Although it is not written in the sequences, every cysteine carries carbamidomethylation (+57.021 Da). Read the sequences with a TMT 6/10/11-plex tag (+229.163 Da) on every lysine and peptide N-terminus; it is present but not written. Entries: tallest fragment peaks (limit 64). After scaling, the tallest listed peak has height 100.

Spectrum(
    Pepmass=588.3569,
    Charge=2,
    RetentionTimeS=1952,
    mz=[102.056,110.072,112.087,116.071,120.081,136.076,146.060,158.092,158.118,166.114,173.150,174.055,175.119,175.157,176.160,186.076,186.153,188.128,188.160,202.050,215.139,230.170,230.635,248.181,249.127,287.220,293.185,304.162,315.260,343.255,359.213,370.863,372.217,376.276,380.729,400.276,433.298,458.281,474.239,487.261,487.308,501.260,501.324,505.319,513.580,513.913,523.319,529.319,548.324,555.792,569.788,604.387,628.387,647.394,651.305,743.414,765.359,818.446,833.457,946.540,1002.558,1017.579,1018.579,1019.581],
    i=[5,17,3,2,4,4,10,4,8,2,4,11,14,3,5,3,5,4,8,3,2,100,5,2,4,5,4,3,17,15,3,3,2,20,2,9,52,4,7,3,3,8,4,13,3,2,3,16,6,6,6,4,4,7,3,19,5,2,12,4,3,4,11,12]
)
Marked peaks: y1 376.276, y2 433.298, y3 548.324, y4 647.394, y6 833.457, b1 343.255, b2 400.276, b3 529.319, b4 628.387, b5 743.414, a1 315.260, a3 501.324, E immonium 102.056, tag ion 230.170
ID: IGEVDGK
Confidence in the match: toss-up, 50%
Close rivals: LGEVDGK (toss-up, 50%)
Measured neutral mass: 1174.699 Da

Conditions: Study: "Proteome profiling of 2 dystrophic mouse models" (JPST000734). Source species: Mus musculus. The sample: strain: C57BL/6 background; material: tibialis anterior muscle; health: mixed: healthy and Duchenne muscular dystrophy models; multiplexed genotypes: wild type, mdx, mdx52 (3 mice each); fraction: IEF fraction 41. Cleavage enzyme: trypsin. Instrument: Q Exactive (fragmentation by HCD).